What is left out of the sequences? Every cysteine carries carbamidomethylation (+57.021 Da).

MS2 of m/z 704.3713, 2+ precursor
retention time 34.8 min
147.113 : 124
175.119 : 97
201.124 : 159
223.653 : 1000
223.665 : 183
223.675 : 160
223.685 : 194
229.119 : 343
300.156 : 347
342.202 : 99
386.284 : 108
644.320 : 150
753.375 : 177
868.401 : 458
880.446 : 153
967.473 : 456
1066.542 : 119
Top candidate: EVIVVDQQGHQR
Certainty: confident, 99%
Mods: none
Theoretical neutral mass: 1406.7266 Da
Cleavages seen: 6 of 11
Protein's organism: Cajanus cajan
Stretches of unproven order: E1-V2, Q7-Q11
What each peak is: y1 175.119, y6 753.375, y7 868.401, y8 967.473, y9 1066.542, b2 229.119, b3 342.202, a2 201.124

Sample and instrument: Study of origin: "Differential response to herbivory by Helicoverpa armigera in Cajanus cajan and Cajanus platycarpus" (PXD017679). The sample is from Cajanus cajan. Sample details: material: leaf. Digestion: trypsin. Run on Q Exactive HF.